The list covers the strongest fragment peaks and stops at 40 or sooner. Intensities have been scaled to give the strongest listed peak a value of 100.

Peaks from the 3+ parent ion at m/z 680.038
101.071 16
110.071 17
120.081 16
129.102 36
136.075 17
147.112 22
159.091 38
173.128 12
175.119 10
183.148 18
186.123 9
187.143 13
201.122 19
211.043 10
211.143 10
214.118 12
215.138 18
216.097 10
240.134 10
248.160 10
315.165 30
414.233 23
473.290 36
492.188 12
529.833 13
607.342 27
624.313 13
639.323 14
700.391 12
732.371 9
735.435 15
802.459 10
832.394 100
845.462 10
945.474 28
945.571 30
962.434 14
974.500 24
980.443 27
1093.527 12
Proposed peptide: LTWHTPEDIPIKPVYTK [99%]
Modified residues: none; Calculated mass: 2037.0935 Da; Explained intensity: 51%; Backbone bonds with an ion: 8 of 16; Protein match: methylmalonyl-CoA mutase (LOC116299207, A0A6P8I564); Protein positions: 54-70
Fragment assignments:
101.071 16 ?
110.071 17 imm. H
120.081 16 ?
129.102 36 y1-H2O
136.075 17 imm. Y
147.112 22 y1
159.091 38 imm. W
173.128 12 ?
175.119 10 ?
183.148 18 internal IP-CO
186.123 9 ?
187.143 13 a2
201.122 19 ?
211.043 10 ?
211.143 10 internal IP
214.118 12 ?
215.138 18 b2
216.097 10 ?
240.134 10 ?
248.160 10 y2
315.165 30 ?
414.233 23 ?
473.290 36 y8++
492.188 12 ?
529.833 13 y9++
607.342 27 y5
624.313 13 ?
639.323 14 b5
700.391 12 y12++
732.371 9 ?
735.435 15 y6
802.459 10 ?
832.394 100 ?
845.462 10 ?
945.474 28 ?
945.571 30 y8
962.434 14 b8-H2O
974.500 24 ?
980.443 27 b8
1093.527 12 b9

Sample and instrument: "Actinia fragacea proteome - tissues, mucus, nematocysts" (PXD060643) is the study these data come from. The specimen is from Actinia fragacea. The sample: extract: SDT buffer protein extract, trypsin digest. The protease here was trypsin. Spectrometer: Q Exactive HF.